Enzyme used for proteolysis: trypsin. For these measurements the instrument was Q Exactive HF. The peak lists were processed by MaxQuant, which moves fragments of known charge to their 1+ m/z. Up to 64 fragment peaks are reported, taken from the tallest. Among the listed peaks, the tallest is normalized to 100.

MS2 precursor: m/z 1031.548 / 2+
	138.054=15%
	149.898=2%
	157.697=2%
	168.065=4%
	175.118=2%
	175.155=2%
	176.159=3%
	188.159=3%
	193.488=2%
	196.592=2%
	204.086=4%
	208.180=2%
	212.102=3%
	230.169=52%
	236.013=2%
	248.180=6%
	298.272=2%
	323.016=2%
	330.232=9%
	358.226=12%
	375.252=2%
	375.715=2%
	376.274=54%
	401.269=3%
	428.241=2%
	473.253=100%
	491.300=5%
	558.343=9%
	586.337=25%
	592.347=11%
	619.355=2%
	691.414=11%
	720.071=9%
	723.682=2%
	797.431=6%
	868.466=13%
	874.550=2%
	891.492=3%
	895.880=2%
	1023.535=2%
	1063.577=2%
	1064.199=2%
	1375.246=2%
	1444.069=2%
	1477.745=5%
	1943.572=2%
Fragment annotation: y1 +K[TMT6plex] (376.27); y2 +D (491.30); y3 +T (592.35); y4 +V (691.41); y6 +AE (891.49); y8 +TA (1063.58); b1 +[TMT6plex]-Q (358.23); b2 +D (473.25); b3 +L (586.34); b5 +PN (797.43); b6 +A (868.47); a1 (330.23); a3 (558.34); internal PN (212.10); intact tag (230.17)
Candidate: [TMT6plex]-QDLPNAMTAAEVTDK[TMT6plex]
P(correct): 99%
Other candidates: none
Modified residues: a TMT 6/10/11-plex tag on the N-terminus and a TMT 6/10/11-plex tag on K15 | Formula: C82[13C]8H150N20[15N]2O30S | Theoretical neutral mass: 2061.0818 Da | Share of listed intensity explained: 76% | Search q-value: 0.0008 | Precursor neutral mass: 2061.081 Da